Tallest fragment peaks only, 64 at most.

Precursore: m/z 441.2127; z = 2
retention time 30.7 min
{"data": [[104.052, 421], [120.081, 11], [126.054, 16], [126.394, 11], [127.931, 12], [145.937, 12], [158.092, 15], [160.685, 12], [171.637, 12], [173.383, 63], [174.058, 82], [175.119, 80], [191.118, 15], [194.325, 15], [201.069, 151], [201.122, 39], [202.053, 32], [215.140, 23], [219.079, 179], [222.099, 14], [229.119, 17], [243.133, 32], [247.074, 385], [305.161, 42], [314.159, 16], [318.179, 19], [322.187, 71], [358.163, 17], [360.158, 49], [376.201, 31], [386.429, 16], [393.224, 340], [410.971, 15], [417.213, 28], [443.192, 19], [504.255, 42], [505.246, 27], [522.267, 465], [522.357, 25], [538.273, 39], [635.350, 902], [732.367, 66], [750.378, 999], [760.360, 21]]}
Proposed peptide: MDLEAFR
Reliability: high
Mods: none; Chemical formula: C38H60N10O12S; Share of listed intensity explained: 87%; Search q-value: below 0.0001; Organism: Ferrimicrobium acidiphilum; Order not shown by the fragments: none
Fragment matches: {"y1+": 175.119, "y2+": 322.187, "y3+": 393.224, "y4+": 522.267, "y5+": 635.350, "y5++": 318.179, "y6+": 750.378, "b2+": 247.074, "b3+": 360.158, "y1-NH3+": 158.092, "y2-NH3+": 305.161, "y3-NH3+": 376.201, "y4-H2O+": 504.255, "y4-NH3+": 505.246, "y6-H2O+": 732.367, "a2+": 219.079, "int(DL-CO)": 201.122, "int(LE-CO)": 215.140, "int(DL)": 229.119, "int(LE)": 243.133, "int(DLE)": 358.163, "imm M": 104.052, "imm F": 120.081}

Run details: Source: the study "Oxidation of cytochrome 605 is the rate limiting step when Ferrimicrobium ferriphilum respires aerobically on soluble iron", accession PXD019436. The sample material stems from Ferrimicrobium acidiphilum DSM 19497. Experimental condition: strain: DSM 19497; material: cells. Digest: trypsin. Instrument: Orbitrap Fusion; fragmentation: HCD.